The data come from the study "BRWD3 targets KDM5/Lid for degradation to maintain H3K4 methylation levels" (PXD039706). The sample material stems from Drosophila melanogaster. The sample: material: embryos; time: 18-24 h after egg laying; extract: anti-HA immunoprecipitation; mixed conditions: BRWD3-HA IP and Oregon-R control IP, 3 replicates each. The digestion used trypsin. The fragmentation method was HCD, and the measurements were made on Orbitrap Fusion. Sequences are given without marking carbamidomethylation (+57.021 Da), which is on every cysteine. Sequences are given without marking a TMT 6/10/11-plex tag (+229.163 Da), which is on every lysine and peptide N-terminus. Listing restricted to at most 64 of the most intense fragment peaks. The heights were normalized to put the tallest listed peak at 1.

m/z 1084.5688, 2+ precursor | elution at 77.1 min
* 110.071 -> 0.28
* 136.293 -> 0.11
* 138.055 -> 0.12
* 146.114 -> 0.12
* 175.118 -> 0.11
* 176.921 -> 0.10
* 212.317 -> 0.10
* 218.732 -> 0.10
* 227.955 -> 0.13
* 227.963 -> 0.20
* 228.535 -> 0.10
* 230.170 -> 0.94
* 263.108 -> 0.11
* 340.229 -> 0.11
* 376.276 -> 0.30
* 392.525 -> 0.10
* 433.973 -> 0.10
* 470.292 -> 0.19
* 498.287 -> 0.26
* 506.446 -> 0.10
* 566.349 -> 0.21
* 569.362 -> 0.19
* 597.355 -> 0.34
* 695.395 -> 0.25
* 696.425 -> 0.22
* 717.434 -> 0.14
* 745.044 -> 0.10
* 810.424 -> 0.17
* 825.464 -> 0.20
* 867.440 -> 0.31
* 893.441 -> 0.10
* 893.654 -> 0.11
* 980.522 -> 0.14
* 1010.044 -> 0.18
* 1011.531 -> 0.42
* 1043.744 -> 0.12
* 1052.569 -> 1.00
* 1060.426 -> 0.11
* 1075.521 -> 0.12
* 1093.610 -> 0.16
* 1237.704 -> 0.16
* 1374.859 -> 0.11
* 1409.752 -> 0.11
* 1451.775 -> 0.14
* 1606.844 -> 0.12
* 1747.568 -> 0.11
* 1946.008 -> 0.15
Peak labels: y1+ +K (376.28), y2+ +W(+3.99) (566.35), y3+ +E (695.40), y4+ +D (810.42), y5+ +G (867.44), y6+ +L (980.52), y7+ +I (1093.61), y12+ (1606.84), b8+ (1075.52), b3-CH4SO+ (498.29), b4-CH4SO+ (597.36), b5-CH4SO+ (696.43), b6-CH4SO+ (825.46), b8-CH4SO+ (1011.53), b10-CH4SO+ (1237.70), b12-CH4SO+ (1409.75), prec-CH4SO++ (1052.57), intact tag (230.17)
Candidates, best first: {"M(+15.99)GQVVEADILGDEW(+3.99)K": "fairly high, 90%"}
Elemental formula: C89[13C]8H156N20[15N]2O31S
Calculated monoisotopic mass: 2167.1237 Da
Mass error: -0.3 ppm
Intensity explained: 59%
Bonds covered: 8 of 14
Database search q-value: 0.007
Measured neutral mass: 2167.123 Da
Order taken from the database: M1-Q3, V4-D8